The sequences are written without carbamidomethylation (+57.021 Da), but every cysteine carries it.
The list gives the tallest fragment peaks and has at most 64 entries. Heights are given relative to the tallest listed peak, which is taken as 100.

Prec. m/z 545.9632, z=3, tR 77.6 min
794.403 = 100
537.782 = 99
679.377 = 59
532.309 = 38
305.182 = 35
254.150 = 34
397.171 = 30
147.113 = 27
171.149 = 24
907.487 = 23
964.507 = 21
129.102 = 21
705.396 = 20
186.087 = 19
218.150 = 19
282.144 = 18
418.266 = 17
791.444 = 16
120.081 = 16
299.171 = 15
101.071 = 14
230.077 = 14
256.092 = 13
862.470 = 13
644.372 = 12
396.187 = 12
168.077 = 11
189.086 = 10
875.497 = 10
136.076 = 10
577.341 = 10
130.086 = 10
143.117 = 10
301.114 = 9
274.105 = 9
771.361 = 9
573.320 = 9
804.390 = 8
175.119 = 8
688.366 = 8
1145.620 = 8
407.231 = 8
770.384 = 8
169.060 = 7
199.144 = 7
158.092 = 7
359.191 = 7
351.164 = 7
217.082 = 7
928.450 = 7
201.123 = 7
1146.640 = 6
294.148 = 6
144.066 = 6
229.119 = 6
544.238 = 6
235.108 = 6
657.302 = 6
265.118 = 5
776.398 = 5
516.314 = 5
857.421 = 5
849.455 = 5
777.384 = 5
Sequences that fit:
- VVYEPVELKQEFR | 0.90
Mods: none; Elemental formula: C76H118N18O22; Monoisotopic mass: 1634.8668 Da; Precursor error: +0.6 ppm; Cleavages seen: 3 of 12
Annotated peaks: 101.071 immonium Q; 120.081 immonium F; 136.076 immonium Y; 158.092 y1-17; 171.149 a2; 175.119 y1; 199.144 b2; 573.320 y9(2+); 1145.620 y9
Probable second peptide in the scan: QGIDFNLSAK/2 at m/z 546.79, with 147.113 y1; 186.087 b2; 218.150 y2; 299.171 b3; 305.182 y3; 418.266 y4; 532.309 y5; 679.377 y6; 794.403 y7; 907.487 y8; 964.507 y9

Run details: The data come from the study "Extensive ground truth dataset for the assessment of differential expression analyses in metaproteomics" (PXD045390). Proteins were digested with trypsin. Recorded with HCD fragmentation (instrument: Orbitrap Exploris 480).